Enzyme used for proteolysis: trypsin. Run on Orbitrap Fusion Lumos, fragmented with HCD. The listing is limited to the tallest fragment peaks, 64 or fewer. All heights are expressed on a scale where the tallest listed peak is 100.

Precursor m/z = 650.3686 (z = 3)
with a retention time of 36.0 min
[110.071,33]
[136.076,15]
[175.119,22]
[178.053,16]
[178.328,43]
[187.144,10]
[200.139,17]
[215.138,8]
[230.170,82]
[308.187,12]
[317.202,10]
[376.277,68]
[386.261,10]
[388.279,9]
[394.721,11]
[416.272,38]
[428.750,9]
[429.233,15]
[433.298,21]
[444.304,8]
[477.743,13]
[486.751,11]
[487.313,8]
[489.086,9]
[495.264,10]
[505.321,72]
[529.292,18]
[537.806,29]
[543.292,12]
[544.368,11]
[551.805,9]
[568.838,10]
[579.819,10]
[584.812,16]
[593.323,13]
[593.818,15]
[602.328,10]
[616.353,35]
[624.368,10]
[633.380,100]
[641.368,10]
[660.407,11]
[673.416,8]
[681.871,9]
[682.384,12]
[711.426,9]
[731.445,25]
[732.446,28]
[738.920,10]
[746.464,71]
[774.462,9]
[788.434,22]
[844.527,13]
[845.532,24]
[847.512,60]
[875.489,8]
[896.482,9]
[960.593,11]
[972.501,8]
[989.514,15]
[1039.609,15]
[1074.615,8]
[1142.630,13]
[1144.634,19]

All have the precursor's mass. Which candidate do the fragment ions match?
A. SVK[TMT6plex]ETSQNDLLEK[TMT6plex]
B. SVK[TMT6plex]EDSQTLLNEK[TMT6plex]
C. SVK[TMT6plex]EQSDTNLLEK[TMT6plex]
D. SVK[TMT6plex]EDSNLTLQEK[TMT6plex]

Chosen: D (SVK[TMT6plex]EDSNLTLQEK[TMT6plex]). b and y ions matched to peaks: 5 for A, 9 for B, 5 for C and 14 for D.

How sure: secure
Fragment assignments: 187.144 is int LT-CO; 215.138 is int LT; 230.170 is intact tag; 308.187 is y3-H2O^2; 376.277 is y1; 394.721 is b5^2; 429.233 is b6-H2O^2; 486.751 is b7-NH3^2; 487.313 is y2-H2O; 495.264 is b7^2; 505.321 is y2; 543.292 is b8-NH3^2; 544.368 is b3; 551.805 is b8^2; 593.323 is b9-H2O^2; 593.818 is b9-NH3^2; 602.328 is b9^2; 616.353 is y3-NH3; 633.380 is y3; 673.416 is b4; 746.464 is y4; 788.434 is b5; 847.512 is y5; 960.593 is y6; 989.514 is b7